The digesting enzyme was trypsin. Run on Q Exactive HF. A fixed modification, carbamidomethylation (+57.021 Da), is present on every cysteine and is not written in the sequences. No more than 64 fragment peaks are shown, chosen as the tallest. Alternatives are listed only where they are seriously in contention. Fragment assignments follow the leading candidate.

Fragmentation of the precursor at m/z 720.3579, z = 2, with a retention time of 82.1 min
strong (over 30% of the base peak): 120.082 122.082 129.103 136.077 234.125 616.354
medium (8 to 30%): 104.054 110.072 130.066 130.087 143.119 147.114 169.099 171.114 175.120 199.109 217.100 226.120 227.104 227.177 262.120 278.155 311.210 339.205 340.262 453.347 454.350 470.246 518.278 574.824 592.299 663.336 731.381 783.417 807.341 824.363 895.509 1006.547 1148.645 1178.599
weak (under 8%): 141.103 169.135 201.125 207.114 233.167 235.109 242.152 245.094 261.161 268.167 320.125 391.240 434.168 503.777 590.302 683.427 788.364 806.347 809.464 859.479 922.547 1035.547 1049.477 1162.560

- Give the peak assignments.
    104.054 immonium M
  120.082 immonium F
  129.103 y1-18
  130.087 y1-17
  147.114 y1
  226.120 internal-PGA
  234.125 a2
  242.152 internal-GAL
  245.094 b2-17
  262.120 b2
  278.155 y2
  320.125 internal-FGD
  339.205 internal-PGAL
  391.240 y3
  434.168 b4
  470.246 internal-PGALM
  503.777 y9^2
  616.354 y6
  663.336 y12^2
  731.381 y7
  806.347 b7-18
  807.341 b7-17
  824.363 b7
  859.479 y8
  1006.547 y9
  1049.477 b10
  1162.560 b11
  1178.599 y11

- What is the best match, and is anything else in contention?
  NFGDFKDPGALMK, probability 0.99

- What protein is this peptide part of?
  Uncharacterized protein (8035856, B7Q4P0, Ixodes scapularis), residues 109 to 121.